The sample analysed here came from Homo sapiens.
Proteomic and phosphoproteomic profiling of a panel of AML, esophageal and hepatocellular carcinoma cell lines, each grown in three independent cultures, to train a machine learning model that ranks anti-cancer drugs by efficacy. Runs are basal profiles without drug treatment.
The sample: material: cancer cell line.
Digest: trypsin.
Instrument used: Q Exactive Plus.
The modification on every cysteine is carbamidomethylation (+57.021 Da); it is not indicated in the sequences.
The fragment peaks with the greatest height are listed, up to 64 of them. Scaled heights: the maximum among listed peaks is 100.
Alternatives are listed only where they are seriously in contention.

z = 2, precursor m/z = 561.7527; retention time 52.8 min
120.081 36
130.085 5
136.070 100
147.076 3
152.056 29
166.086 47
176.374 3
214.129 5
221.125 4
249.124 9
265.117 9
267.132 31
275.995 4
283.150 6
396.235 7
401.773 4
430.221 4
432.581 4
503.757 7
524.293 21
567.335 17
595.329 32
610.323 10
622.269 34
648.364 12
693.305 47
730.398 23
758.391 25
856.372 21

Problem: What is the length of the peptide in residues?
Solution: Residue count: 9.

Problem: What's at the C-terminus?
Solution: Phenylalanine (F).

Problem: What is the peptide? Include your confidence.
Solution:
1) RGS(ph)LQAYTF [confident, 99%]

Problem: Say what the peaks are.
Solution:
  166.086 y1
  693.305 b6
  120.081 imm F
  622.269 b5
  595.329 b6-H3PO4
  267.132 y2
  758.391 b7-H3PO4
  524.293 b5-H3PO4
  856.372 b7
  265.117 internal-YT
  249.124 y2-H2O
  396.235 b4-H3PO4
  283.150 b3-H3PO4
  214.129 b2
  430.221 b8-H3PO4(2+)

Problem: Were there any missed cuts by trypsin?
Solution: 1 in total, after R1.

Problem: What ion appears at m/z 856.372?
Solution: The peak at m/z 856.372 belongs to b7, i.e. the first 7 residues (RGSLQAY), charge 1+.